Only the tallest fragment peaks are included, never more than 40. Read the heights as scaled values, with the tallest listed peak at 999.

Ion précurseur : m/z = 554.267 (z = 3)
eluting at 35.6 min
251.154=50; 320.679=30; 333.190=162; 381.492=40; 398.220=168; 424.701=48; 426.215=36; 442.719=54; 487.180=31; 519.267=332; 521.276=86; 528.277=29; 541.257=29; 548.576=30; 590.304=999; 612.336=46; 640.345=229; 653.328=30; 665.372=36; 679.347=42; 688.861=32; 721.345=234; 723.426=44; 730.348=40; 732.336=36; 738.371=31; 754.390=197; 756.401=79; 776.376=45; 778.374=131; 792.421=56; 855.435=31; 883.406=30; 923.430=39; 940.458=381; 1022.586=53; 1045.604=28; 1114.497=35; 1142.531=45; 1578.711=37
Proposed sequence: IHFIENEGMAWGTR
Confidence: very strong, 99%
Formula: C74H109N21O21S; Matched intensity: 73%; Bonds covered: 9 of 13; Neutral mass: 1659.779 Da
Fragment matches: 251.154 b2, 320.679 b5^2+, 333.190 y3, 398.220 b3, 519.267 y4, 590.304 y5, 640.345 b5, 721.345 y6, 754.390 b6, 778.374 y7, 923.430 b8-NH3, 940.458 b8, 1142.531 b10

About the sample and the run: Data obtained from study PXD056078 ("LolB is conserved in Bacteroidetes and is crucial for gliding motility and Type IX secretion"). This sample is of Flavobacterium johnsoniae origin. Protease: trypsin. Measured on timsTOF Pro.